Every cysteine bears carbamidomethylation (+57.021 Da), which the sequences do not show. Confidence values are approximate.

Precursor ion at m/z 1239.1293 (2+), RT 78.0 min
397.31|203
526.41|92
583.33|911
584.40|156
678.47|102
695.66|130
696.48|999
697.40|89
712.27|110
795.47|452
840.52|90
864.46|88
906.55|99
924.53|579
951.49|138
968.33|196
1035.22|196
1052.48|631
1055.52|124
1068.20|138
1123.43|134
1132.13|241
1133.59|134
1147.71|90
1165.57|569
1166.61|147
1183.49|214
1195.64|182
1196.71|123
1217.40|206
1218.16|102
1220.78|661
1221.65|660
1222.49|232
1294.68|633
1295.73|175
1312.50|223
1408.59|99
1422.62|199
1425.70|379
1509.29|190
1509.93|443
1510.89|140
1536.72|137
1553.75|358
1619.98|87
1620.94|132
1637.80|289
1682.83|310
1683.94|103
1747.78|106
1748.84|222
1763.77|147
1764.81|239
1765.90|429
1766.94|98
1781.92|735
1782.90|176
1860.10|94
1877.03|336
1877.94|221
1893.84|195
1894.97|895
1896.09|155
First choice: TLQQLQQQSQELQEVLGETDR(+6.02) (confidence 99%)
Modified residues: a heavy SILAC label on R21
Chemical formula: C96[13C]6H171N31O40
Theoretical neutral mass: 2476.2501 Da
Intensity explained: 72%
Bond coverage: 16 of 20
Organism: Mus musculus
Residues the ladder does not order: T1-L2, Q4-L5, T19-R21
Ion assignments:
397.31: y3
526.41: y4
583.33: y5
696.48: y6
697.40: y6 13C
712.27: b6 or y12++
795.47: y7
840.52: b7
906.55: y8-H2O
924.53: y8
951.49: b8-NH3
1052.48: y9
1055.52: b9
1068.20: y18++
1132.13: y19++
1165.57: y10
1183.49: b10
1294.68: y11
1295.73: y11 13C
1312.50: b11
1422.62: y12
1425.70: b12
1509.93: y13
1510.89: y13 13C
1536.72: b13-NH3
1553.75: b13
1637.80: y14
1682.83: b14
1683.94: b14 13C
1747.78: y15-H2O
1748.84: y15-NH3
1764.81: b15-NH3
1765.90: y15
1766.94: y15 13C
1781.92: b15
1782.90: b15 13C
1893.84: y16
1894.97: b16
1896.09: b16 13C

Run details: Organism(s): Mus musculus. Digestion was done with trypsin. The peptides were measured on LTQ Orbitrap. Low-resolution MS/MS; allow 0.5 m/z on fragment masses.